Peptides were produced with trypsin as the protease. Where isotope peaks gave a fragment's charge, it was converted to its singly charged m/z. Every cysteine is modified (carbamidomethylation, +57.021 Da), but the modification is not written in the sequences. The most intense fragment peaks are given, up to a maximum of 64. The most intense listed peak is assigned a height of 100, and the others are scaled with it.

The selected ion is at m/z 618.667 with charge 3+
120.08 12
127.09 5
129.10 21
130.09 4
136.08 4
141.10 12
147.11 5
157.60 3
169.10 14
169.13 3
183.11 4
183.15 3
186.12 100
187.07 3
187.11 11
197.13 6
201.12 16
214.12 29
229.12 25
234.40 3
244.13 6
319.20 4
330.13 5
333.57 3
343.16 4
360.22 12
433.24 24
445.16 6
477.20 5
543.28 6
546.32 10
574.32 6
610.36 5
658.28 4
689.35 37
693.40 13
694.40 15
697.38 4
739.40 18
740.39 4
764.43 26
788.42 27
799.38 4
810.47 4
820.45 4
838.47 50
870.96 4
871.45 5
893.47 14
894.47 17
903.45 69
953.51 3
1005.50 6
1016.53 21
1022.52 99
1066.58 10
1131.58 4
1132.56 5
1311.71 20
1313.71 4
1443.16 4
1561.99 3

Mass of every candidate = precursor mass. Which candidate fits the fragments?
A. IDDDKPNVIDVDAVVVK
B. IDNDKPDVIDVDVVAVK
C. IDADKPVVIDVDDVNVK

Option C. b and y ions that find a matching peak: 3 for A, 4 for B and 14 for C.

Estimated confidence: high
Fragment matches:
- y8, 903.45
- b8, 838.47
- y6, 689.35
- y7, 788.42
- b2, 229.12
- y9, 1016.53
- y1-H2O, 129.10
- y12, 1311.71
- b7, 739.40
- a2, 201.12
- y3, 360.22
- b10, 1066.58
- b5, 543.28
- internal DVDD, 445.16
- y5, 574.32
- internal DVD, 330.13
- y1, 147.11
- b8-H2O, 820.45
- y16^2+, 870.96
- y1-NH3, 130.09